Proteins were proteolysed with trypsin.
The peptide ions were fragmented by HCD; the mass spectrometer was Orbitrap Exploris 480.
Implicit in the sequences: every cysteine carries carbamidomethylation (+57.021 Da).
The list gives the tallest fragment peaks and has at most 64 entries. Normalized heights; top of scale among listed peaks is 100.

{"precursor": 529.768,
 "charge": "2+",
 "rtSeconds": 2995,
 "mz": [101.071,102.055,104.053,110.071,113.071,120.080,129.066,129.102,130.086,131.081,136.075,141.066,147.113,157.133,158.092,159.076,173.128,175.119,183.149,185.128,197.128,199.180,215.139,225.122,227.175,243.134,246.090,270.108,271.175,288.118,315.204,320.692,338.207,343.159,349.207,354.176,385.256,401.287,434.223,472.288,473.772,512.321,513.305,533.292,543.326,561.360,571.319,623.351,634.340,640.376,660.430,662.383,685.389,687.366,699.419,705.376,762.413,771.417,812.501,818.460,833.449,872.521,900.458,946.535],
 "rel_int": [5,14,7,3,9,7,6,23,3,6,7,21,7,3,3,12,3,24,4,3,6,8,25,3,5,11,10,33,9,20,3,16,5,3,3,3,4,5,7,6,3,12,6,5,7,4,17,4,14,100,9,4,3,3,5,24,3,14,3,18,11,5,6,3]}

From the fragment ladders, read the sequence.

A precursor at m/z 529.768 with charge 2+ means a neutral mass of 1057.521 Da.

y-ion series, C-terminus onward, starting at 19.018 (water plus a proton):
y1 175.119: +156.101 = R
y3 385.256: +210.137 = maybe L/I + P; order not shown
y4 472.288: +87.032 = S
y5 543.326: +71.038 = A
y6 640.376: +97.050 = P
y7 771.417: +131.041 = M
y8 900.458: +129.041 = E
The last y ion falls 158.07 short of MH+, which corresponds to maybe A + S, or G + T; order not shown

b series, reading in from the N-terminus, initial value a proton (1.007):
b2 159.076: +158.069 = maybe A + S, or G + T; order not shown
b3 288.118: +129.042 = E

From these steps alone: {158.069}EMPAS{210.137}R.

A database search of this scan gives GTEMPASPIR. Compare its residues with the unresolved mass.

GT accounts for the 158.069 gap (calc. 158.069).
PI accounts for the 210.137 gap (calc. 210.137).
Peptide mass: 1057.523 Da (calculated).

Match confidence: confident, 99%
Ion assignments:
* 102.06 = immonium E
* 104.05 = immonium M
* 131.08 = a2
* 141.07 = b2-H2O
* 158.09 = y1-NH3
* 159.08 = b2
* 175.12 = y1
* 270.11 = b3-H2O
* 271.18 = y2-NH3
* 288.12 = b3
* 320.69 = y6(2+)
* 385.26 = y3
* 472.29 = y4
* 543.33 = y5
* 623.35 = y6-NH3
* 640.38 = y6
* 771.42 = y7
* 900.46 = y8